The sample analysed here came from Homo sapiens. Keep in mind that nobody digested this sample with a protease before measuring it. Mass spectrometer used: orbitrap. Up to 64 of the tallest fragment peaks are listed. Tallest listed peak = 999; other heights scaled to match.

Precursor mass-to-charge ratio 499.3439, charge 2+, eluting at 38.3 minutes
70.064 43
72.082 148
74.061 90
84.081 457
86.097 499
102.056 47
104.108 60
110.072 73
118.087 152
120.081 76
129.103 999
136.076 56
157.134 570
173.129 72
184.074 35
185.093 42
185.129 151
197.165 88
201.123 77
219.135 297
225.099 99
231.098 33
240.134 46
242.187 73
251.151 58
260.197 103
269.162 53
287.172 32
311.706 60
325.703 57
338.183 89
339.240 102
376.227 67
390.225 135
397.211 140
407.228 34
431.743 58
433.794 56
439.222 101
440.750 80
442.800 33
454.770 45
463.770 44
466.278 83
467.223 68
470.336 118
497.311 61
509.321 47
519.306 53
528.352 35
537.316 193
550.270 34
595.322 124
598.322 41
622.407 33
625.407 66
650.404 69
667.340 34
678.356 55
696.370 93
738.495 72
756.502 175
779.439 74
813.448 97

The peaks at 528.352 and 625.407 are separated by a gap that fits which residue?
A difference of 97.055 is observed; it matches proline (P), residue mass 97.053.

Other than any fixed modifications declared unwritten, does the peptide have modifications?
No, none to report.

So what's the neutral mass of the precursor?
Neutral mass = 2 × (m/z − 1.00728) = 996.673 Da.

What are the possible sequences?
  KITGKPIKL (95%)

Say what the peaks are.
70.064: immonium P, 74.061: immonium T, 84.081: immonium K-NH3, 86.097: immonium L/I, 242.187: b2, 260.197: y2, 433.794: b8 2+, 470.336: y4, 528.352: b5, 625.407: b6, 738.495: b7, 756.502: y7